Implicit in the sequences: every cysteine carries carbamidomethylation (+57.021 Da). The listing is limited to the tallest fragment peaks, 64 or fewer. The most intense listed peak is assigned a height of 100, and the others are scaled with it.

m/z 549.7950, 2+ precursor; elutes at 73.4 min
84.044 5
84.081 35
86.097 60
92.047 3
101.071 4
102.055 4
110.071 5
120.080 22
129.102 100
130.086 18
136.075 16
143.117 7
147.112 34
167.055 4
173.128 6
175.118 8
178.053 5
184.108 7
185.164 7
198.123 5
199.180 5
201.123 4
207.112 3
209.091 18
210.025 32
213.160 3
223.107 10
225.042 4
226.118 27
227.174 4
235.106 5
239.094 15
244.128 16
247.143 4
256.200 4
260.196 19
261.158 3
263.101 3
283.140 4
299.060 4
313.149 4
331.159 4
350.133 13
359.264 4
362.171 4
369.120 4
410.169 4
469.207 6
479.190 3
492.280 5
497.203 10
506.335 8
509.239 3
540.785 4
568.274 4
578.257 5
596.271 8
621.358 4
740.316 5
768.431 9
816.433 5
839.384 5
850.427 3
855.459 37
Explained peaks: 147.112 -> y1, 260.196 -> y2, 359.264 -> y3, 506.335 -> y4, 621.358 -> y5, 768.431 -> y6, 855.459 -> y7, 492.280 -> y8^2, 244.128 -> b2, 331.159 -> b3, 740.316 -> b6, 839.384 -> b7, 129.102 -> y1-18, 130.086 -> y1-17, 226.118 -> b2-18, 313.149 -> b3-18, 540.785 -> precursor-18^2, 185.164 -> VI-28 internal, 207.112 -> SF-28 internal, 213.160 -> VI internal, 235.106 -> SF internal, 247.143 -> FV internal, 263.101 -> FD internal, 350.133 -> SFD internal, 362.171 -> DFV internal, 410.169 -> FDF internal, 497.203 -> SFDF internal, 509.239 -> FDFV internal, 84.081 -> K-17 immonium, 86.097 -> L/I immonium, 120.080 -> F immonium
ID: DKSFDFVIK [0.99]
Modifications: none | Chemical formula: C52H79N11O15 | Error: -0.2 ppm | Share of listed intensity explained: 68% | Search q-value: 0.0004 | Residues the ladder does not order: none

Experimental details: The protein sample was treated with trypsin for digestion. Fragmentation by HCD; spectra measured on Q Exactive.